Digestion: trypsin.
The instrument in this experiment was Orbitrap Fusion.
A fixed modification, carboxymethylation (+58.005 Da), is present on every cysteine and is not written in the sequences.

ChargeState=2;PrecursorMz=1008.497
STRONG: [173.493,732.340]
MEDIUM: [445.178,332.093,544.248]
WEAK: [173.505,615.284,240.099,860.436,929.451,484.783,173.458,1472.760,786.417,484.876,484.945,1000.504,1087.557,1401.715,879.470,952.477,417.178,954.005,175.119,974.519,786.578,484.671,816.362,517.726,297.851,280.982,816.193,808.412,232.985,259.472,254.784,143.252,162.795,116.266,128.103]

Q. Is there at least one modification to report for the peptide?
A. Yes, specifically acetylation on the N-terminus.

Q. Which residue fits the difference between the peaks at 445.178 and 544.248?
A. The gap is 99.070, which matches valine (V), residue mass 99.068.

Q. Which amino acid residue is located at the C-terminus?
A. R, that is, arginine.

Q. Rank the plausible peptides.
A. [Acetyl]-ACGLVASNLNLKPGECLR [secure]

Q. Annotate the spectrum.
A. 175.119 [y1], 332.093 [b3], 445.178 [b4], 544.248 [b5], 615.284 [b6], 732.340 [y6], 786.417 [y14++], 816.362 [b8], 860.436 [y7], 929.451 [b9], 1087.557 [y9], 1401.715 [y12], 1472.760 [y13]

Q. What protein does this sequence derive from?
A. Galectin-1 (LGALS1, P09382), residues 2 to 19.

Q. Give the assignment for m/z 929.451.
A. Assignment for m/z 929.451: b9, i.e. the first 9 residues (ACGLVASNL), charge 1+.

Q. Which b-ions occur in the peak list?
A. b3, b4, b5, b6, b8 and b9.